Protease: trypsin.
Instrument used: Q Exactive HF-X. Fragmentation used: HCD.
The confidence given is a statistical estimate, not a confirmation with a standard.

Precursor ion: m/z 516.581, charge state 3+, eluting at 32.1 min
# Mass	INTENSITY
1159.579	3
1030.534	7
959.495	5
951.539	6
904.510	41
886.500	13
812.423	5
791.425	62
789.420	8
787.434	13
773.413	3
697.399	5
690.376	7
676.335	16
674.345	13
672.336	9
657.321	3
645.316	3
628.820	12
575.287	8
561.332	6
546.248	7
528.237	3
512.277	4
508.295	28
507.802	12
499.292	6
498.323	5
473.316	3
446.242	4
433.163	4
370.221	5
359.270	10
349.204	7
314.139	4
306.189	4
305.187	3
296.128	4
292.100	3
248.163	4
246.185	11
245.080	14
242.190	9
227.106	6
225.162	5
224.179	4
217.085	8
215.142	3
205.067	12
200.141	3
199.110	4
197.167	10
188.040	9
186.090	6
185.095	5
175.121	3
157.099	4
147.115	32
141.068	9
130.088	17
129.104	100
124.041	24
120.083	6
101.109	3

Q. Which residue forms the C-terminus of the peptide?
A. Lysine, written K.

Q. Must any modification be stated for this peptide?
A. Yes, the peptide has oxidation on M2.

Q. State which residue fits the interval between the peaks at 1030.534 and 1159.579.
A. The two peaks differ by 129.045; this matches glutamate (E), residue mass 129.043.

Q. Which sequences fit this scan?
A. GM(+15.99)SPEAFDGKYTTK
Reliability: 99%
Next best: none close

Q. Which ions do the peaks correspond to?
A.
- 147.115: y1
- 248.163: y2
- 512.277: y4
- 697.399: y6
- 349.204: y6^2+
- 812.423: y7
- 959.495: y8
- 1030.534: y9
- 1159.579: y10
- 628.820: y11^2+
- 672.336: y12^2+
- 205.067: b2
- 292.100: b3
- 129.104: y1-18
- 130.088: y1-17
- 141.068: b2-64
- 101.109: imm K
- 120.083: imm F
Another precursor seems to contribute: KLTESDIVK (2+), giving b2 242.190, y2 246.185, y3 359.270, y5 561.332, b6 674.345, y6 690.376, b7 787.434, y7 791.425, b8 886.500, y8 904.510